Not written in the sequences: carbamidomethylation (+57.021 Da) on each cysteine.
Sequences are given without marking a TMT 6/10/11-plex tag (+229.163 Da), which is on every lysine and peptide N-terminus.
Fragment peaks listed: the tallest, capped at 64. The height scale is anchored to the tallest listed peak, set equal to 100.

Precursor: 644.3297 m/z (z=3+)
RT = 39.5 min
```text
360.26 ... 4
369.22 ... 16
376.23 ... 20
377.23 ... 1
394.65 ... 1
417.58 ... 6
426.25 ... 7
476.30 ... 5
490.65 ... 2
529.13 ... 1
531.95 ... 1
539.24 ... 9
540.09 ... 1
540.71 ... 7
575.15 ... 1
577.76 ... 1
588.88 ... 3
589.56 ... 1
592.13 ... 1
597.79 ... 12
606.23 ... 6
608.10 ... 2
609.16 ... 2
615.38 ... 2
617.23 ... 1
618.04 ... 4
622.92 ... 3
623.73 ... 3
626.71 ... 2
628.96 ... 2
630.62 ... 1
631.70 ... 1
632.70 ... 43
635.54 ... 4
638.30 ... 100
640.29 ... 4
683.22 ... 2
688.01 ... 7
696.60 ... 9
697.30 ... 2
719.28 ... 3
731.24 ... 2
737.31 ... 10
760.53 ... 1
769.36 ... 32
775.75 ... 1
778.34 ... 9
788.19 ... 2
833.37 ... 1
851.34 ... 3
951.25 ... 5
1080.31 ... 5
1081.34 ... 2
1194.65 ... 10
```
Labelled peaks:
m/z 376.23: y1 +K
m/z 539.24: y2 +Y
m/z 640.29: y3 +T
m/z 737.31: y4 +P
m/z 369.22: y4^2
m/z 851.34: y5 +N
m/z 426.25: y5^2
m/z 490.65: y6^2 +E
m/z 788.19: b5
m/z 951.25: b6 +Y
m/z 476.30: b6^2
m/z 1080.31: b7 +E
m/z 540.71: b7^2
m/z 1194.65: b8 +N
m/z 597.79: b8^2
m/z 696.60: b10^2 +PT
m/z 778.34: b11^2 +Y
m/z 719.28: y4-H2O
m/z 588.88: b8-H2O^2
m/z 769.36: b11-H2O^2
m/z 638.30: parent-H2O^3
m/z 377.23: y1 M+1
m/z 540.09: y2 M+1
m/z 1081.34: b7 M+1
Peptide: MQQNGYENPTYK - 0.99
Mods: only the fixed ones; Mass error: +0.6 ppm; From protein: Amyloid-beta precursor protein (App, P12023); Organism: Mus musculus

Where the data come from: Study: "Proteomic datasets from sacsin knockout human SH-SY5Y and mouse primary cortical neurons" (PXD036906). Sample species: Mus musculus. For digestion, trypsin was used. Fragmented by CID. Expect fragment mass errors of up to 0.5 m/z.